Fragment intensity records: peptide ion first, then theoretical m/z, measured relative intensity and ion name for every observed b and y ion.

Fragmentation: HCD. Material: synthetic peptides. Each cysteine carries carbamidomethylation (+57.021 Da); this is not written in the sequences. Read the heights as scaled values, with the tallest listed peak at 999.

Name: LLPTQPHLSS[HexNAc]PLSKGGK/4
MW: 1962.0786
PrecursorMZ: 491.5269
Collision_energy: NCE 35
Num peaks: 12
147.11 110 y_1
204.13 140 y_2
227.18 839 b_2
261.16 819 y_3
343.71 260 y_7++
389.25 310 y_4
476.28 519 y_5
589.37 130 y_6
650.39 40 b_6
657.36 110 y_11++
686.42 999 y_7
820.44 50 y_14++

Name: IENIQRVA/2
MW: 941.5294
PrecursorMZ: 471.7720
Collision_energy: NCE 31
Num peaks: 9
189.12 30 y_2
243.13 290 b_2
345.22 110 y_3
357.18 90 b_3
377.71 20 b_6++
473.28 320 y_4
586.37 150 y_5
700.41 999 y_6
829.45 559 y_7

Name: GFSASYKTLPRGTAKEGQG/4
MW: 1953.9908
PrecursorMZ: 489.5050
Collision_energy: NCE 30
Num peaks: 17
205.10 50 b_2
363.17 20 b_4
448.25 20 y_13+++
500.76 70 y_10++
502.61 20 y_14+++
531.62 130 y_15+++
555.30 120 y_16+++
557.30 30 y_11++
565.63 10 b_16+++
584.31 999 y_17+++
584.64 999 b_17+++
607.83 140 y_12++
627.33 10 b_18+++
633.34 30 b_12++
671.88 80 y_13++
753.41 50 y_14++
796.92 90 y_15++

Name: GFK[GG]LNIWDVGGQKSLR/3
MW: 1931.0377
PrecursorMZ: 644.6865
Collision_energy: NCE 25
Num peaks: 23
175.12 30 y_1
205.10 60 b_2
344.71 20 y_6++
373.22 60 y_7++
375.24 30 y_3
422.75 210 y_8++
447.24 410 b_3
480.27 60 y_9++
560.32 120 b_4
573.31 210 y_10++
629.85 110 y_11++
674.36 20 b_5
686.87 569 y_12++
688.41 30 y_6
743.41 999 y_13++
745.43 140 y_7
787.45 70 b_6
844.50 100 y_8
864.48 420 y_14++
959.53 90 y_9
973.53 30 b_7
1088.55 50 b_8
1145.61 50 y_10

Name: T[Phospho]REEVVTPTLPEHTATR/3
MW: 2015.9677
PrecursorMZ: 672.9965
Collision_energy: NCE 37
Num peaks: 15
175.12 50 y_1
293.16 100 y_5++
347.20 30 y_3
406.21 190 y_7++
448.25 150 y_4
462.75 30 y_8++
561.80 40 y_10++
585.31 210 y_5
695.28 50 b_5
714.35 110 y_6
811.41 999 y_7
895.39 20 b_7
924.49 80 y_8
1025.54 70 y_9
1122.59 150 y_10

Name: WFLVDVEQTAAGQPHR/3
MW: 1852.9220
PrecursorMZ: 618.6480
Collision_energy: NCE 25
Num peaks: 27
175.12 50 y_1
205.12 40 y_3++
333.18 20 y_6++
334.15 340 b_2
368.70 40 y_7++
409.23 230 y_3
419.22 50 y_8++
447.24 140 b_3
483.25 10 y_9++
537.29 50 y_4
546.31 40 b_4
547.77 80 y_10++
594.31 230 y_5
597.30 130 y_11++
654.82 240 y_12++
661.33 40 b_5
665.35 260 y_6
704.35 440 y_13++
736.38 210 y_7
760.40 60 b_6
760.89 999 y_14++
834.43 250 y_15++
837.43 130 y_8
889.45 20 b_7
965.49 70 y_9
1017.50 10 b_8
1094.53 50 y_10

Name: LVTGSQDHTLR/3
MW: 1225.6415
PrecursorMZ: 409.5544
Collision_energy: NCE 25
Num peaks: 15
175.12 40 y_1
213.16 130 b_2
288.20 20 y_2
385.20 20 y_6++
389.25 40 y_3
419.71 40 b_8++
428.72 120 y_7++
457.23 180 y_8++
507.75 999 y_9++
526.31 60 y_4
557.29 100 y_10++
641.34 50 y_5
769.40 20 y_6
856.43 20 y_7
913.45 20 y_8